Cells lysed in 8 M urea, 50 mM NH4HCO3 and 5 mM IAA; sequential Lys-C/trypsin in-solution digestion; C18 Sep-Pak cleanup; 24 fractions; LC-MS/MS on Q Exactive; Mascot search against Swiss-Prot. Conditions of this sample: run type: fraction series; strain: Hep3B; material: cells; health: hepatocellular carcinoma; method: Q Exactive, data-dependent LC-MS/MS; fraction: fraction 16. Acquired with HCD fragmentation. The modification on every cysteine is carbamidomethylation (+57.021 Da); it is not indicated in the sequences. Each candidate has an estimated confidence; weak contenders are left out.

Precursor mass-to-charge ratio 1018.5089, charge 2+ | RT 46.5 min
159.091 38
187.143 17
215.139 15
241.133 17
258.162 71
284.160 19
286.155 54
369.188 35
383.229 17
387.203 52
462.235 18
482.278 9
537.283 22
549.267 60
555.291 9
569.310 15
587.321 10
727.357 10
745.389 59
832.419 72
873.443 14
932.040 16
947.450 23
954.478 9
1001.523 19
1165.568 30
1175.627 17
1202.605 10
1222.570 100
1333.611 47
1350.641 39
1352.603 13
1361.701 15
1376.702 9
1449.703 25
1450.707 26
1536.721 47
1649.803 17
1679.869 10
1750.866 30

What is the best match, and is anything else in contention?
WVTLSVQGFADSPVSWEK (99%)

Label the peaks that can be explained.
462.235 -> y(3); 549.267 -> y(4); 745.389 -> y(6); 832.419 -> y(7); 947.450 -> y(8); 1165.568 -> y(10); 1222.570 -> y(11); 1350.641 -> y(12); 1449.703 -> y(13); 1536.721 -> y(14); 1649.803 -> y(15); 1750.866 -> y(16); 286.155 -> b(2); 387.203 -> b(3); 587.321 -> b(5); 1333.611 -> y(12)-NH3; 369.188 -> b(3)-H2O; 482.278 -> b(4)-H2O; 569.310 -> b(5)-H2O; 1001.523 -> b(9)-NH3; 258.162 -> a(2); 187.143 -> int. TL-CO; 215.139 -> int. TL; 284.160 -> int. SPV; 159.091 -> immonium W; 1450.707 -> y(13) isotope

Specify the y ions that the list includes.
y3, y4, y6, y7, y8, y10, y11, y12, y13, y14, y15 and y16.

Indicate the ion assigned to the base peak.
Ion y(11) is the peak at m/z 1222.570: the last 11 residues (GFADSPVSWEK), charge 1+.

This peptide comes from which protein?
Ribonuclease P protein subunit p40 (RPP40, O75818), residues 309 to 326.